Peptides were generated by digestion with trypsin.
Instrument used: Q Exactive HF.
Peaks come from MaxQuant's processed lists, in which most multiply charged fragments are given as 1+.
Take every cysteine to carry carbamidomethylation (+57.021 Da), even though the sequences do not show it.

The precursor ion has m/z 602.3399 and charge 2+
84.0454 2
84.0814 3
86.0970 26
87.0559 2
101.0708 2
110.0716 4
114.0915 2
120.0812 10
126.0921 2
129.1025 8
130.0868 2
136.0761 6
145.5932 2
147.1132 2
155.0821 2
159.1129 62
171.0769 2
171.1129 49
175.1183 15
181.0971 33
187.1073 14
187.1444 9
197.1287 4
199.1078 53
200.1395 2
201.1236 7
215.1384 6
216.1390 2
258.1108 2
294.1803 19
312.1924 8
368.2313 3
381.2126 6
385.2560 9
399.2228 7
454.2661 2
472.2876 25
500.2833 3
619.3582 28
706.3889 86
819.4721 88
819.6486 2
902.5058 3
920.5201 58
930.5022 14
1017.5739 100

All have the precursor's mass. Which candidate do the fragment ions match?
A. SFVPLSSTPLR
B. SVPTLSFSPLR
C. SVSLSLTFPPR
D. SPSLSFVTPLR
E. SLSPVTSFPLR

B
Matched ions (b and y): 2 for A, 9 for B, 3 for C, 3 for D and 5 for E.

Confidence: 99%
Peak identities:
y1	175.1183
y3	385.2560
y4	472.2876
y5	619.3582
y6	706.3889
y7	819.4721
y8	920.5201
y9	1017.5739
b2	187.1073
y3-NH3	368.2313
y8-H2O	902.5058
y9-H2O^2+	500.2833
a2	159.1129
int PT-CO	171.1129
int PT-H2O	181.0971
int TL-CO	187.1444
int VP	197.1287
int PT	199.1078
int LS	201.1236
int TL	215.1384
int PTL-H2O	294.1803
int PTL	312.1924
int PTLS	399.2228
imm. L/I	86.0970
imm. F	120.0812